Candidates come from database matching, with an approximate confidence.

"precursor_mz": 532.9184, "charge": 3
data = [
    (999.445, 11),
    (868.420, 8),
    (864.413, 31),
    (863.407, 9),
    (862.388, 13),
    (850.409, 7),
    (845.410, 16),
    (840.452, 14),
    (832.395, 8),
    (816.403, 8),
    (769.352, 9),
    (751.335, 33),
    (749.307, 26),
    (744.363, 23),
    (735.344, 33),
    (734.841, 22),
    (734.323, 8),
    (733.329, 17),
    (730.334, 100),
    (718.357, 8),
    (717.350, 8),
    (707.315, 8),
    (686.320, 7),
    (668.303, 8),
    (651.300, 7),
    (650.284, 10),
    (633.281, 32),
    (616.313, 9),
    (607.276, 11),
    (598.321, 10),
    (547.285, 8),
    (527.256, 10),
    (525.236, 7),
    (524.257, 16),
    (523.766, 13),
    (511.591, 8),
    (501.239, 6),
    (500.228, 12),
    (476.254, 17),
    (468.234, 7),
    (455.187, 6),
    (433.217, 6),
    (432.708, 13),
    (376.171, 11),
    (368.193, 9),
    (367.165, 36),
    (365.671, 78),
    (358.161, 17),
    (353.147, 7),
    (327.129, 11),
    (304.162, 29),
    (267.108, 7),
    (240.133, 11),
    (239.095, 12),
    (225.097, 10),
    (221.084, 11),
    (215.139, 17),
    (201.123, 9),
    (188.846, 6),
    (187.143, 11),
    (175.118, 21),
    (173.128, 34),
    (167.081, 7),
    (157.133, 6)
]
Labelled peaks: y1 = 175.118, y2 = 304.162, b7++ = 368.193, y8++ = 500.228, b10-NH3++ = 523.766, precursor-NH3+++ = 527.256, b6 = 598.321, y12++ = 686.320, b7-NH3 = 718.357, y13++ = 734.841, y13++ isotope = 735.344, y6 = 749.307, y7 = 862.388, y8 = 999.445
Proposed peptide: KPADSVHITNDDER, probable
Monoisotopic mass: 1595.7540 Da; Bond coverage: 7 of 13; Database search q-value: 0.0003; Measured neutral mass: 1595.733 Da

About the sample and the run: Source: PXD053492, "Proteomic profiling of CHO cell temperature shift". Origin (species): Cricetulus griseus. Experimental condition: strain: CHO-K1 (monoclonal antibody producing); material: cells; medium: SFM-II; treatment: temperature shift to 31 °C. The peptides result from digestion with trypsin. Mass spectrometer: Orbitrap Eclipse. Fragmentation method: HCD.